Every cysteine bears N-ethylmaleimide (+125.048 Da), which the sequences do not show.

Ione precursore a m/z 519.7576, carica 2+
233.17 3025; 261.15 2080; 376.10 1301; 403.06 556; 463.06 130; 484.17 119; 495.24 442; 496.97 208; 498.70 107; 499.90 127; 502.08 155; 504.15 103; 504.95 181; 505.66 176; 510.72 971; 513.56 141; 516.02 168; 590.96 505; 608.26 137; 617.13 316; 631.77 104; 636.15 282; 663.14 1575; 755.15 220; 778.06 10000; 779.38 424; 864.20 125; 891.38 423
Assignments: 403.06 y2 +CR, 663.14 y4 +FL, 778.06 y5 +D, 891.38 y6 +L, 261.15 b2 +FL, 376.10 b3 +D, 636.15 b5 +FL, 864.20 b6 +C, 233.17 a2, 495.24 a4, 510.72 precursor-H2O^2+
Peptide call: FLDFLCR
Estimated confidence: 0.99
Other contenders: none in contention
Modifications: only the fixed ones; Molecular formula: C49H71N11O12S; Bond coverage: 5 of 6; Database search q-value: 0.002; Order not shown by the fragments: F4-L5

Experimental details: For digestion, trypsin was used. Mass spectrometer Orbitrap Fusion Lumos, fragmentation CID. The fragment scans are low resolution (about ±0.5 m/z).